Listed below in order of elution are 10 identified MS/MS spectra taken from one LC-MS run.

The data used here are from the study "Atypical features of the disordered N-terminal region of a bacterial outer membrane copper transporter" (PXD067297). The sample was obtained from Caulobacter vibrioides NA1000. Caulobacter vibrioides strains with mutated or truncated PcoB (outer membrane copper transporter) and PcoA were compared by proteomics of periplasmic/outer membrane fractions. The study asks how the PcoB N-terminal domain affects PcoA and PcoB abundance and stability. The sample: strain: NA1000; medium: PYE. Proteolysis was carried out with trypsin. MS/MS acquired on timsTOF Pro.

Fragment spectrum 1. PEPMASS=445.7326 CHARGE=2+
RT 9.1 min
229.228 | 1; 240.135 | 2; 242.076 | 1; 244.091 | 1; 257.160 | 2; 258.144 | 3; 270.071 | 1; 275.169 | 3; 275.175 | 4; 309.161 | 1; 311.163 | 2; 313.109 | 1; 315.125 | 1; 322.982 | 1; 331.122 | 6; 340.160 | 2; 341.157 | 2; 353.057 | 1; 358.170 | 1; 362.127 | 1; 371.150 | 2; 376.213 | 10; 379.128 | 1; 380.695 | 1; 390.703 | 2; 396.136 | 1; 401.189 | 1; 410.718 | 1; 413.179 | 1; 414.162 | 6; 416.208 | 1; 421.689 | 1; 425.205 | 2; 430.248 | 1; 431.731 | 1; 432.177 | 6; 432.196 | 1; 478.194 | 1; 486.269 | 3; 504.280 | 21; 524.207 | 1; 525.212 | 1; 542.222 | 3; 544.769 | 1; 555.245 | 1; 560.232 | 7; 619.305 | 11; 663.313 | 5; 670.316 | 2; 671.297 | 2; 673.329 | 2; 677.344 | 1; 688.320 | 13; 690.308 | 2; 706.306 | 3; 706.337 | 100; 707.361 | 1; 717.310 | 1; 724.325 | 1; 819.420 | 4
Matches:
1. AISDGATQK, 0.99
Elemental formula: C36H63N11O15
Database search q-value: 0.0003
Identified fragments:
244.091 int. DGA
257.160 y2-H2O
258.144 y2-NH3
275.169 y2
331.122 int. SDGA
358.170 int. GATQ
376.213 y3
486.269 y5-H2O
504.280 y5
619.305 y6
688.320 y7-H2O
706.337 y7
819.420 y8

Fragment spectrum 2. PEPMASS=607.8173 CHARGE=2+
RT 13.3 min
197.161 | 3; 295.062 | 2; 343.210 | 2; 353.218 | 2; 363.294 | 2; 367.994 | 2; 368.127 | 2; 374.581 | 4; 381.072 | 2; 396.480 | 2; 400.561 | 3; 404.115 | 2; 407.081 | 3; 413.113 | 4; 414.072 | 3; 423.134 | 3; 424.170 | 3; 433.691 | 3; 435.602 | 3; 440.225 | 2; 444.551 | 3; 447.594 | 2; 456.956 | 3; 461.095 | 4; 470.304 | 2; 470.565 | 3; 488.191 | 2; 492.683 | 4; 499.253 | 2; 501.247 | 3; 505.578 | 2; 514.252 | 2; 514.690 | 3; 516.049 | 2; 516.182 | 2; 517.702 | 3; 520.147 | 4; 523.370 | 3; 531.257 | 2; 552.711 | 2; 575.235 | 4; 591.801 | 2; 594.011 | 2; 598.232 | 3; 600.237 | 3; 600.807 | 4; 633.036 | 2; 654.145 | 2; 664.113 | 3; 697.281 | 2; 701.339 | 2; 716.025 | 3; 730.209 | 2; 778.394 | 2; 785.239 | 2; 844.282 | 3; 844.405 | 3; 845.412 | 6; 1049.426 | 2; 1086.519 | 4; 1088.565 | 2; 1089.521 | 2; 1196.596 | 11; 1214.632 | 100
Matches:
1. KEIVC[Carbamidomethyl]GAPNAR, 0.90
Elemental formula: C50H87N17O16S
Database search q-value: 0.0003
Identified fragments:
353.218 b3-H2O
440.225 y4-NH3
470.304 b4
844.405 y8
1086.519 y10
1214.632 precursor

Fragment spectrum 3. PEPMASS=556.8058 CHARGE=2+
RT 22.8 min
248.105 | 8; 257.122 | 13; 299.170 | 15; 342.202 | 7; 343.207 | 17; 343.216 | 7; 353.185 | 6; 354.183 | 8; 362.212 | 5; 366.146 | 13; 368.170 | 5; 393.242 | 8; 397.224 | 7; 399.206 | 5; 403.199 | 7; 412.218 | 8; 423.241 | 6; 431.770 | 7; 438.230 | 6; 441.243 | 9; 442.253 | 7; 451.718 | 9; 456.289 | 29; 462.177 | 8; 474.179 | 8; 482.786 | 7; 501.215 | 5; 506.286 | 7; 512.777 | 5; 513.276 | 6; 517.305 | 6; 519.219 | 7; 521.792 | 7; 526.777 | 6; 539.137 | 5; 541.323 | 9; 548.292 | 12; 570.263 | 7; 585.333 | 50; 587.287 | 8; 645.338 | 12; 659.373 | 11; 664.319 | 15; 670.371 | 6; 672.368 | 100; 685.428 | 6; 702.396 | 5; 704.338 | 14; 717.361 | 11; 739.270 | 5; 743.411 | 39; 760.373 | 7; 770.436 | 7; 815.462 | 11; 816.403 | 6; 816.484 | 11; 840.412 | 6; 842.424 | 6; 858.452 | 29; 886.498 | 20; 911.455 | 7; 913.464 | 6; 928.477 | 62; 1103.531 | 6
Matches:
1. ALANASELPAR, 0.99
Elemental formula: C47H81N15O16
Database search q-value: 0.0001
Identified fragments:
257.122 int. ANA
299.170 int. LAN
343.207 y3
353.185 b4-NH3
423.241 b5-H2O
441.243 b5
456.289 y4
512.777 y10-NH3²⁺
513.276 y10-NH3²⁺+i
548.292 precursor-NH3²⁺
585.333 y5
672.368 y6
743.411 y7
840.412 y8-NH3
911.455 y9-NH3
928.477 y9

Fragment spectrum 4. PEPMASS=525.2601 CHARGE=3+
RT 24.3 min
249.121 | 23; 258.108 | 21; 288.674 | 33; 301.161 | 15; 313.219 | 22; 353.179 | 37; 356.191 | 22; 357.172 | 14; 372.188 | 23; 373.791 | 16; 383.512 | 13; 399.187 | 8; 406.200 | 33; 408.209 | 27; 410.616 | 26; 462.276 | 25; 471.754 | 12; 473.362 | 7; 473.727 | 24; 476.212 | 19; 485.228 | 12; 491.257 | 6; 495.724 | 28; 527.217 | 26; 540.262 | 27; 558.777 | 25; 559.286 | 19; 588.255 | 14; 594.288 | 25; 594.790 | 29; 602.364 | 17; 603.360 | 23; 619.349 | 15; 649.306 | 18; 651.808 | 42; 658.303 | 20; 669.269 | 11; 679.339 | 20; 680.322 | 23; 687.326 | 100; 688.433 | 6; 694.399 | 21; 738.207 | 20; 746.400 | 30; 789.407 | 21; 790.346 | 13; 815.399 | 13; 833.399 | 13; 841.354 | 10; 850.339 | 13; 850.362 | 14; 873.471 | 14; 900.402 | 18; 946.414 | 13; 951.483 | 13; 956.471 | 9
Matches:
1. TVADAIGMHESTVSR, 0.99
Elemental formula: C64H108N20O24S
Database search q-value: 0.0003
Identified fragments:
258.108 int. ADA
408.209 y7²⁺
462.276 y4
473.727 y8²⁺
558.777 y10²⁺
594.288 y11²⁺
594.790 y11²⁺+i
651.808 y12²⁺
687.326 y13²⁺
815.399 y7

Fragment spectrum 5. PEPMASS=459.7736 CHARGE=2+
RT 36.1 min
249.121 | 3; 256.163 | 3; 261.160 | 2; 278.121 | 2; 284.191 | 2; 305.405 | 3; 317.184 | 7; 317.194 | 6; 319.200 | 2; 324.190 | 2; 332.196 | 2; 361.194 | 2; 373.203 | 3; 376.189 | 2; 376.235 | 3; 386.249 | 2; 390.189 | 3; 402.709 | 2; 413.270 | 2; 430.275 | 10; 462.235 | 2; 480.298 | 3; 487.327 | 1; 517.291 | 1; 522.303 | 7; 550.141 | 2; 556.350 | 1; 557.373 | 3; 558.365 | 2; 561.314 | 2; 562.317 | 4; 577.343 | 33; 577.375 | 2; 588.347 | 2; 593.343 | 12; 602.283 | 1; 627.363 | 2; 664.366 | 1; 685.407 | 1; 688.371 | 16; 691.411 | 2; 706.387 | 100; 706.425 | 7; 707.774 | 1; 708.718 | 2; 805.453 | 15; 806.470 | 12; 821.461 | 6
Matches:
1. LVEFLAAR, 0.99
Elemental formula: C43H71N11O11
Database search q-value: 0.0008
Identified fragments:
256.163 int. LAA
261.160 int. FL
317.194 y3
324.190 b3-H2O
332.196 int. FLA
430.275 y4
577.343 y5
688.371 y6-H2O
706.387 y6
805.453 y7

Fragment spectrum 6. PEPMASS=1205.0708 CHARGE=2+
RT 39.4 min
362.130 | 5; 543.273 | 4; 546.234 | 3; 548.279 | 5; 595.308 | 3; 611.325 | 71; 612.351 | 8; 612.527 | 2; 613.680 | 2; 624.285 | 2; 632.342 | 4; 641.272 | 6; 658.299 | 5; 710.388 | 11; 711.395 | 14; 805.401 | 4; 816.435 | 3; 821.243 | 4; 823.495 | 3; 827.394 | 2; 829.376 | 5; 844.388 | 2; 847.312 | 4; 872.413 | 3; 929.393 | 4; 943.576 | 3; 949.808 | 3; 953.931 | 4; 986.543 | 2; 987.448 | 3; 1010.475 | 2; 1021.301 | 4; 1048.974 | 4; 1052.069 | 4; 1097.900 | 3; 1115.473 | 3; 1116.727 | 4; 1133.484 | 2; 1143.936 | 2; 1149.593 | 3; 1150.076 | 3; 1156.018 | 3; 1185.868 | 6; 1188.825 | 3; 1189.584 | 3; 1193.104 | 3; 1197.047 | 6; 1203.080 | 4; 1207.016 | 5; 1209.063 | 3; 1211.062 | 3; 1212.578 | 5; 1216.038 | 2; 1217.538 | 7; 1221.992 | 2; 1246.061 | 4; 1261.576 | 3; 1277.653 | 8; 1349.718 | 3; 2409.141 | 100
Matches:
1. NAQC[Carbamidomethyl]AISVC[Carbamidomethyl]GAQYYIVPNQPR, 0.90
Elemental formula: C103H161N31O32S2
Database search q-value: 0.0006
Identified fragments:
611.325 y5
641.272 b6-NH3
658.299 b6
710.388 y6
844.388 b8
986.543 y8
1115.473 b11-NH3
1149.593 y9
1277.653 y10

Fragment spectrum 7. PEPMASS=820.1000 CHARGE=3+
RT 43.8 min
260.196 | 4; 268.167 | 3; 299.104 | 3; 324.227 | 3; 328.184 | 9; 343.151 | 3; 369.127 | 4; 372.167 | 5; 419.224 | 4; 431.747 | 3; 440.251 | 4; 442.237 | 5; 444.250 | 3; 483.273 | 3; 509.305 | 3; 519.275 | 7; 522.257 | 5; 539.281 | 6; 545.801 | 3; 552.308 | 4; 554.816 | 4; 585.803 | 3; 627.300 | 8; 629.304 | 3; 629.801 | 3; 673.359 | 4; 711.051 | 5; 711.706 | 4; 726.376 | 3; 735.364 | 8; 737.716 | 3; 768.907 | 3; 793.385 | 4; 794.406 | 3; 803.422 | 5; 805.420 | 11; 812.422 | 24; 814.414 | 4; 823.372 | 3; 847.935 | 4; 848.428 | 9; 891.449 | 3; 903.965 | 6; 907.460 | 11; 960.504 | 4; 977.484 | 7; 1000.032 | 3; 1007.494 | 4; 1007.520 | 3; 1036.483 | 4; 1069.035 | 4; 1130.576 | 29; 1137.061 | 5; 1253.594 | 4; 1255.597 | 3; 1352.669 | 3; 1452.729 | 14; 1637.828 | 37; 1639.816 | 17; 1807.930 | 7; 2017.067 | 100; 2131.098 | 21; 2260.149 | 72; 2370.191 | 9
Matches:
1. VVENPIINQVVFEGNSSLKEDK, 0.90
Elemental formula: C108H176N28O37
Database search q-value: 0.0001
Identified fragments:
324.227 int. PII
328.184 b3
442.237 b4
519.275 y4
522.257 b5-NH3
539.281 b5
627.300 y11²⁺
726.376 y13²⁺
814.414 precursor-NH3³⁺
903.965 y16²⁺
960.504 y17²⁺
977.484 y9
1000.032 y18-H2O²⁺
1130.576 y20²⁺
1253.594 y11
1352.669 y12
2017.067 y18
2131.098 y19
2260.149 y20

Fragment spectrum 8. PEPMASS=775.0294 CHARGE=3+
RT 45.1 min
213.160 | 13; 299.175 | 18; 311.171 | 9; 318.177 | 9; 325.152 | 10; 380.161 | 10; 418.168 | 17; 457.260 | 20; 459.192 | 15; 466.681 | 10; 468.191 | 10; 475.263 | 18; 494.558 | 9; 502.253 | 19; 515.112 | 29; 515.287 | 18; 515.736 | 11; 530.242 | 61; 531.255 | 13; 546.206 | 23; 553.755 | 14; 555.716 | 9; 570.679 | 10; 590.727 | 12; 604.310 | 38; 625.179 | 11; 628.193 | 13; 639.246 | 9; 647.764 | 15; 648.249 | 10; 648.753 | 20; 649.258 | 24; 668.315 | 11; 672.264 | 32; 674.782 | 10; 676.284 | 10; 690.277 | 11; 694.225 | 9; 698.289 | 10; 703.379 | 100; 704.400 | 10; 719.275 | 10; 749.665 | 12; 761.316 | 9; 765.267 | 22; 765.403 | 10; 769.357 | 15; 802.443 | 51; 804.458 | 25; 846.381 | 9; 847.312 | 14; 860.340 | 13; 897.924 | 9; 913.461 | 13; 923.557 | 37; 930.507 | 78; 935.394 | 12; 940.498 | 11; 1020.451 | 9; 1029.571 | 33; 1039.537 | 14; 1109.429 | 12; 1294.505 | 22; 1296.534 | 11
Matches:
1. AETDIC[Carbamidomethyl]C[Carbamidomethyl]TSANAVQVVEWAAK, 0.90
Elemental formula: C97H155N27O35S2
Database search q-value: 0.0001
Identified fragments:
457.260 y4-H2O
475.263 y4
502.253 a5
515.287 y9²⁺
530.242 b5
604.310 y5
672.264 b6-H2O
690.277 b6
703.379 y6
769.357 precursor-NH3³⁺
802.443 y7
930.507 y8
1029.571 y9
1109.429 b10
1294.505 b12

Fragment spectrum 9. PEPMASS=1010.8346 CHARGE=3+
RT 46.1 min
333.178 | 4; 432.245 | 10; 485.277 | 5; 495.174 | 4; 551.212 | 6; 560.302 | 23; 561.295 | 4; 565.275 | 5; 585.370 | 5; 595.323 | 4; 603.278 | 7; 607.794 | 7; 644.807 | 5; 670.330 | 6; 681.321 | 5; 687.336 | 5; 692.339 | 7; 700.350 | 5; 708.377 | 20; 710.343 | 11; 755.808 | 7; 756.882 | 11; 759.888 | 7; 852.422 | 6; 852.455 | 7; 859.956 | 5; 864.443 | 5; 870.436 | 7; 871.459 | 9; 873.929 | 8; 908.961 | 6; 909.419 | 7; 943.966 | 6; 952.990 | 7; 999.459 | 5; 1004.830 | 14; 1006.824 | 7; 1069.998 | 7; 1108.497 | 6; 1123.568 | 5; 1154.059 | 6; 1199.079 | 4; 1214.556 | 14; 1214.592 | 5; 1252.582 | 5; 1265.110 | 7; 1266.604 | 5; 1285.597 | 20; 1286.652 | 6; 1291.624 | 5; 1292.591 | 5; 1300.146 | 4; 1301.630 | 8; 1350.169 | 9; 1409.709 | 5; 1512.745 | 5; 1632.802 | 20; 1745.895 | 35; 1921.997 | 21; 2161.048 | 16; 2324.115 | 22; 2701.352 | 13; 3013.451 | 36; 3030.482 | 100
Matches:
1. TLNQAAEGHADPTLVNLASQEYFGAVDAK, 0.99
Elemental formula: C132H204N36O46
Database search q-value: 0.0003
Identified fragments:
333.178 y3
432.245 y4
485.277 y5-H2O
560.302 y6
603.278 b12²⁺
607.794 y11²⁺
644.807 b13-H2O²⁺
710.343 b14²⁺
756.882 y14²⁺
759.888 b15²⁺
852.422 y8-H2O
864.443 b17-H2O²⁺
870.436 y8
908.961 b18²⁺
943.966 b19-NH3²⁺
952.990 y18-H2O²⁺
999.459 y9
1004.830 precursor-H2O³⁺
1108.497 b11
1123.568 y21²⁺
1154.059 b22-NH3²⁺
1214.556 y11
1285.597 y12
1291.624 b25-NH3²⁺
1300.146 b25²⁺
1512.745 y14
1632.802 b16
1745.895 b17
2161.048 b21
2324.115 b22
3030.482 precursor

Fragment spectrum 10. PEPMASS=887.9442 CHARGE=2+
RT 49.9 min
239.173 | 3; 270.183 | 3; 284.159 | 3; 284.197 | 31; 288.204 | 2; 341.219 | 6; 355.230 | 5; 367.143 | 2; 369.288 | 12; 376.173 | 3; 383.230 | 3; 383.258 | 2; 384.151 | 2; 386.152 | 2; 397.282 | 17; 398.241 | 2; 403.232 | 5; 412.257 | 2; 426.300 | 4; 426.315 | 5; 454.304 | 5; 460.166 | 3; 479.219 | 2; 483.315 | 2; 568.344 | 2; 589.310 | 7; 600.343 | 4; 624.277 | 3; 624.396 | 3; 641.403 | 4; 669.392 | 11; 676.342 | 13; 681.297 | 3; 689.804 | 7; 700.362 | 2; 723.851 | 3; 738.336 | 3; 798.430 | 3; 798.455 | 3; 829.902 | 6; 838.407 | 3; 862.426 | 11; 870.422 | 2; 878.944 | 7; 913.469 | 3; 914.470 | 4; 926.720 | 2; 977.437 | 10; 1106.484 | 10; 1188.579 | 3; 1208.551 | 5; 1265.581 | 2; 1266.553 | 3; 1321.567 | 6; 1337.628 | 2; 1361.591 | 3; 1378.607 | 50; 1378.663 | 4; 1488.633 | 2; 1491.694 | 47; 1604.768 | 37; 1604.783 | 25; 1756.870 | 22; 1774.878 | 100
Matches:
1. VALIGGGTEDWSWDIR, 0.99
Elemental formula: C80H119N21O25
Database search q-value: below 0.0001
Identified fragments:
284.197 b3
288.204 y2
341.219 int. LIGG
369.288 a4
397.282 b4
403.232 y3
454.304 b5
568.344 b7
589.310 y4
624.277 y10-NH3²⁺
641.403 a8
669.392 b8
676.342 y5
681.297 y12-NH3²⁺
689.804 y12²⁺
798.430 b9
829.902 y15-NH3²⁺
838.407 y15²⁺
862.426 y6
878.944 precursor-H2O²⁺
913.469 b10
914.470 b10+i
977.437 y7
1106.484 y8
1321.567 y11
1361.591 y12-NH3
1378.607 y12
1491.694 y13
1604.768 y14
1774.878 precursor